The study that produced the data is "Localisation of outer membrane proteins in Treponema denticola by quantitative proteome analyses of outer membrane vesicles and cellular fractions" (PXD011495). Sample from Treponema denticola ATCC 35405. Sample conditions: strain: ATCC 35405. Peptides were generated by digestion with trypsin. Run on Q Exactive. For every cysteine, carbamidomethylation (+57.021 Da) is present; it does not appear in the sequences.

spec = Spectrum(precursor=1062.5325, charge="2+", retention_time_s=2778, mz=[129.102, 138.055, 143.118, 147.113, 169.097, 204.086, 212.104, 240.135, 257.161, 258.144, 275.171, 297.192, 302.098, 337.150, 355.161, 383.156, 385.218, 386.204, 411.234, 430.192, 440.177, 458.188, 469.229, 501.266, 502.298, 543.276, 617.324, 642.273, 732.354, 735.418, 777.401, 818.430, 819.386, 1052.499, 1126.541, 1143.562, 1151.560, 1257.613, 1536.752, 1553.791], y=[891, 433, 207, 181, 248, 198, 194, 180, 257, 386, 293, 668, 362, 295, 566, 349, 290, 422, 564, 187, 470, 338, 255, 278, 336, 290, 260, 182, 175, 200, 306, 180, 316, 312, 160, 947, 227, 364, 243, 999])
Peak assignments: [(147.113, "y1"), (275.171, "y2"), (502.298, "y4"), (617.324, "y5"), (732.354, "y6"), (819.386, "y7"), (1143.562, "y10"), (1257.613, "y11"), (1553.791, "y14"), (777.401, "y14²⁺"), (302.098, "b3"), (458.188, "b5"), (129.102, "y1-H2O"), (257.161, "y2-H2O"), (258.144, "y2-NH3"), (385.218, "y3-H2O"), (386.204, "y3-NH3"), (1126.541, "y10-NH3"), (1536.752, "y14-NH3"), (383.156, "b4-H2O"), (440.177, "b5-H2O"), (430.192, "a5"), (169.097, "internal-PA"), (212.104, "internal-NP"), (297.192, "internal-PAK"), (411.234, "internal-PAKN"), (642.273, "internal-PNLSDD")]
Interpretation: EN[Deamidated]GVGIPAKNPNLSDDVQQK - strong
PTMs: deamidation on N2 | Monoisotopic mass: 2123.0495 Da | Share of listed intensity explained: 74% | Bonds covered: 11 of 19 | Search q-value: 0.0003 | Precursor neutral mass: 2123.050 Da